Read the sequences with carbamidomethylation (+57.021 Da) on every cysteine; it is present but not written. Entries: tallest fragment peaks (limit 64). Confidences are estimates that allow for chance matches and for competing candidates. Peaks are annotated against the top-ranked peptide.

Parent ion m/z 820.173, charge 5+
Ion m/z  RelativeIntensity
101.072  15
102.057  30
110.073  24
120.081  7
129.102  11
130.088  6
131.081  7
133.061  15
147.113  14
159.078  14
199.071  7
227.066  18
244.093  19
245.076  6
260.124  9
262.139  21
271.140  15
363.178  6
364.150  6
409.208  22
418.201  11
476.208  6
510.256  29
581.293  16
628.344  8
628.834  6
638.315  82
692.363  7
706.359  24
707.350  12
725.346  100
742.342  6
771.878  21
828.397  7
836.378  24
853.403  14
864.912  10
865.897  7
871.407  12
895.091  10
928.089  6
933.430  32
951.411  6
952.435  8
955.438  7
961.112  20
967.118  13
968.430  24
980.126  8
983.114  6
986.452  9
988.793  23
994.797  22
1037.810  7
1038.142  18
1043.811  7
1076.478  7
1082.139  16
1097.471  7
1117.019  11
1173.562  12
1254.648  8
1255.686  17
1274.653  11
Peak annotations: 102.057 is immonium E | 110.073 is immonium H | 120.081 is immonium F | 129.102 is y1-H2O | 130.088 is y1-NH3 | 131.081 is a2 | 147.113 is y1 | 159.078 is b2 | 227.066 is int. ED-H2O | 244.093 is int. DQ | 245.076 is int. ED | 260.124 is b3 | 262.139 is y2 | 363.178 is y7 2+ | 364.150 is int. TFD | 409.208 is y3 | 418.201 is y8-H2O 2+ | 476.208 is y9-NH3 2+ | 510.256 is y4 | 581.293 is y5 | 638.315 is y6 | 706.359 is b13 2+ | 725.346 is y7 | 771.878 is b14 2+ | 828.397 is b21 3+ | 836.378 is y8-NH3 | 853.403 is y8 | 864.912 is b15 2+ | 871.407 is b22 3+ | 895.091 is b23 3+ | 933.430 is b24 3+ | 951.411 is y9-NH3 | 967.118 is b25 3+ | 968.430 is y9 | 1043.811 is b27 3+ | 1097.471 is y10 | 1117.019 is b19 2+ | 1173.562 is b20 2+ | 1274.653 is b12
Putative peptide: TGTLTQNRMTVAHMWFDNQIHEADTTEDQSGATFDK
Assignment confidence: very strong, 99%
Other contenders: -
Molecular formula: C173H262N50O62S2
Calculated mass: 4095.8327 Da
Intensity explained: 72%
Bond coverage: 23 of 35
Protein: Sodium/potassium-transporting ATPase subunit alpha-2 (ATP1A2, P50993)
Organism: Homo sapiens
Measured neutral mass: 4095.829 Da
Residues whose order the peaks leave open: T1-G2, L4-A12, F16-Q19

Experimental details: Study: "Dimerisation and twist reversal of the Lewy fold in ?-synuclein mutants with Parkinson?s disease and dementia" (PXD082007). Organism(s): Homo sapiens. The sample: material: brain; extract: sarkosyl-insoluble fraction; method: label-free LC-MS/MS, Q Exactive Plus. The peptides come from proteins digested with trypsin. Method used for fragmentation: HCD.